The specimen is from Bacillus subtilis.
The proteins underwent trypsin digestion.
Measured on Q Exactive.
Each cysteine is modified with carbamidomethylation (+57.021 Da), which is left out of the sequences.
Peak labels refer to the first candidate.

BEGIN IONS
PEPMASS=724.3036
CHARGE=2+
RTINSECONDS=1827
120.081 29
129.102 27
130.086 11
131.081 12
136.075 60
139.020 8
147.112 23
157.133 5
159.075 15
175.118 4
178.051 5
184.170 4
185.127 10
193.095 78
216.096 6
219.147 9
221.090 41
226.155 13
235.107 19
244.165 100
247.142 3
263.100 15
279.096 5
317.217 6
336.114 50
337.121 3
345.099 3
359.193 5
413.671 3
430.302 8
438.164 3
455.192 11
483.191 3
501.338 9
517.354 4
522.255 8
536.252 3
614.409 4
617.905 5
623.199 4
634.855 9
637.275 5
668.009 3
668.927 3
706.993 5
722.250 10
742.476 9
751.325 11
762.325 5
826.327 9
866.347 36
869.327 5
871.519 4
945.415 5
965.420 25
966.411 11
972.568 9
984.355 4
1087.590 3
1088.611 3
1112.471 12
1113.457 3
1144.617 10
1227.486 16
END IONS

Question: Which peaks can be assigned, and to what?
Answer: 244.165 [y2+], 193.095 [a2+], 136.075 [imm(Y)], 336.114 [b3+], 221.090 [b2+], 866.347 [y7+], 120.081 [imm(F)], 129.102 [y1-H2O+], 965.420 [y8+], 147.112 [y1+], 235.107 [internal DF-CO], 263.100 [internal DF], 226.155 [y2-H2O+], 1112.471 [y9+], 751.325 [y6+], 130.086 [y1-NH3+], 455.192 [a4+], 219.147 [internal FV-CO], 522.255 [y4+], 637.275 [y5+], 279.096 [internal YD], 359.193 [y3+], 483.191 [b4+], 247.142 [internal FV]

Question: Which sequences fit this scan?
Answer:
1) GYDFVDNDYDPK (99%)

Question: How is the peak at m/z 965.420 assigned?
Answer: At m/z 965.420 the ion is y8+, which denotes the last 8 residues (VDNDYDPK), charge 1+.